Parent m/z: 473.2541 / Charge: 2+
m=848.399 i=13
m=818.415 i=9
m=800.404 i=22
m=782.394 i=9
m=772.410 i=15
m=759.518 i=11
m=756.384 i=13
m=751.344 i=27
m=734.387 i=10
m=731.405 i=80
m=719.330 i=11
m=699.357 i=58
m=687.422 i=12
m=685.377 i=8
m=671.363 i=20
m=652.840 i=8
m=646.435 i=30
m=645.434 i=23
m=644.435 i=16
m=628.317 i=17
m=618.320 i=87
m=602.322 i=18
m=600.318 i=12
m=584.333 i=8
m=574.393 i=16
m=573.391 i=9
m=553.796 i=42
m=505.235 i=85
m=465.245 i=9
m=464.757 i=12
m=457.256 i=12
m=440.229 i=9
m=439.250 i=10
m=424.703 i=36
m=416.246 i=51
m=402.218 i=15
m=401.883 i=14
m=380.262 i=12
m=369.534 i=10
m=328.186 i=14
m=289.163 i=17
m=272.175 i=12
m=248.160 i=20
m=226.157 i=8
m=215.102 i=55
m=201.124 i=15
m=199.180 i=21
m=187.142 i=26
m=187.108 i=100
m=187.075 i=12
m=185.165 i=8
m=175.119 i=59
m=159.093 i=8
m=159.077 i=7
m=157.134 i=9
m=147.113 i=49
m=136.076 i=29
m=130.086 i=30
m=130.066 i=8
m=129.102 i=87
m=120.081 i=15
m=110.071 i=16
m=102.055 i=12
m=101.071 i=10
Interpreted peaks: 175.119 y1, 289.163 y2, 505.235 y4, 618.320 y5, 731.405 y6, 215.102 b2, 328.186 b3, 187.108 a2, 102.055 imm. E
Proposed peptide: DVLLSENR
Match confidence: high, 99%
Elemental formula: C39H68N12O15
Mass error: +1.0 ppm
Share of listed intensity explained: 33%
Bond coverage: 5 of 7
Source protein: Pyruvate flavodoxin/ferredoxin oxidoreductase domain protein (Amuc_0799, B2UQ98)
Position in protein: 1142-1149
Precursor neutral mass: 944.494 Da

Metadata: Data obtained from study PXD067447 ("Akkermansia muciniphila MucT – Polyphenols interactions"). The sample material stems from Akkermansia muciniphila ATCC BAA-835. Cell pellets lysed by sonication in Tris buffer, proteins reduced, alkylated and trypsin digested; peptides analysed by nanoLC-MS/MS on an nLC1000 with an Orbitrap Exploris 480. Sample conditions: strain: MucT (ATCC BAA-835); material: cells; medium: basal medium; treatment: vehicle control; time: 21 h. Proteins were proteolysed with trypsin. Run on Orbitrap Exploris 480, fragmented with HCD.